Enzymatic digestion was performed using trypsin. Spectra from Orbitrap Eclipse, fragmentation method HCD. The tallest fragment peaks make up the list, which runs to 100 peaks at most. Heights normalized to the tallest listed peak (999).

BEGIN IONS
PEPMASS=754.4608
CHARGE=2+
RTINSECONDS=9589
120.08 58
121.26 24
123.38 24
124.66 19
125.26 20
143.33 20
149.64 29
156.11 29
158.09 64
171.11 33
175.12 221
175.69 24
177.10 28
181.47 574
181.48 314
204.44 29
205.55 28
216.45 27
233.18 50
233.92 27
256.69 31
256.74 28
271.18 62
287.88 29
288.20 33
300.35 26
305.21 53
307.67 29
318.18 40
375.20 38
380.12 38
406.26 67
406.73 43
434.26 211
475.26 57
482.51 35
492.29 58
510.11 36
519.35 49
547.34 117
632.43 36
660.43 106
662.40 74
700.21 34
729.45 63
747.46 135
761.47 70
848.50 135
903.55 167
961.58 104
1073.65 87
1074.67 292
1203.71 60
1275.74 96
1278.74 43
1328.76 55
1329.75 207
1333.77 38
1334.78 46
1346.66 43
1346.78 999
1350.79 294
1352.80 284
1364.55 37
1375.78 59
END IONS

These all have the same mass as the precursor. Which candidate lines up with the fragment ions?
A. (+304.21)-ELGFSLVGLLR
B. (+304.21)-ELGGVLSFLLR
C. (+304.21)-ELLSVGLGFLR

Answer: C, (+304.21)-ELLSVGLGFLR. Count the b and y ions that match: 6 for A, 6 for B and 14 for C.

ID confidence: 99%
Matched peaks: y1 = 175.12 | y2 = 288.20 | y4 = 492.29 | y6 = 662.40 | y7 = 761.47 | y8 = 848.50 | y9 = 961.58 | y10 = 1074.67 | b1 = 434.26 | b2 = 547.34 | b3 = 660.43 | b4 = 747.46 | b6 = 903.55 | b8 = 1073.65 | y1-NH3 = 158.09 | y2-NH3 = 271.18 | y4-NH3 = 475.26 | b4-H2O = 729.45 | a1 = 406.26 | a2 = 519.35 | a3 = 632.43 | internal LGF = 318.18 | internal GLGF = 375.20 | immonium F = 120.08 | cleaved tag = 305.21